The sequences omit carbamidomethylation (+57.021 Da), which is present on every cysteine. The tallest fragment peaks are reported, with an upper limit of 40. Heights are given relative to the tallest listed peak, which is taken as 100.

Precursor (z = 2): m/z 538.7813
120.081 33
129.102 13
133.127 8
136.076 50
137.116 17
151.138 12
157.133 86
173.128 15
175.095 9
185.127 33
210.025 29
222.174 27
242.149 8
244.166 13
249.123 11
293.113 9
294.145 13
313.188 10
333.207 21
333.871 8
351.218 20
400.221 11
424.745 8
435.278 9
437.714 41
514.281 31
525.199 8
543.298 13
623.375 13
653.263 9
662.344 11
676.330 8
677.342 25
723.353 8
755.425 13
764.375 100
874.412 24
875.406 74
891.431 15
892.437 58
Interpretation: ALQSYYEAK[Label:2H(4)] - near certain, 99%
Modified residues: a SILAC label on K9 | Formula: C49H69[2H]4N11O16 | Intensity explained: 70% | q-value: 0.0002 | Residues the ladder does not order: A1-L2
Ion assignments: 133.127 is y1-H2O; 136.076 is imm Y; 151.138 is y1; 157.133 is a2; 185.127 is b2; 222.174 is y2; 242.149 is LQ internal; 293.113 is YE internal; 313.188 is b3; 333.207 is y3-H2O; 351.218 is y3; 400.221 is b4; 437.714 is y7-H2O²⁺; 514.281 is y4; 677.342 is y5; 764.375 is y6; 874.412 is y7-H2O; 875.406 is y7-NH3; 892.437 is y7

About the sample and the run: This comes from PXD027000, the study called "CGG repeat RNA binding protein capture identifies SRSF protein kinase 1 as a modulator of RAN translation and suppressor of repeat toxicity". The sample comes from Homo sapiens. The study captures proteins bound to CGG repeat RNA inside cells to find regulators of repeat-associated non-AUG (RAN) translation in FXTAS. HEK293T cells were SILAC-labelled, with light cells expressing a PP7-tagged AUG-nLuc control RNA, medium cells a CGG100 repeat RNA and heavy cells a GGGGCC70 repeat RNA. Tagged RNAs were pulled down via FLAG-tagged PP7 coat protein under basal conditions or after thapsigargin-induced stress, in two independent experiments. Recorded for this sample: strain: HEK293T; material: cells; extract: FLAG pull-down of PP7-tagged RNA. Peptides were produced with trypsin as the protease. Acquisition details: instrument Orbitrap Fusion, fragmentation HCD.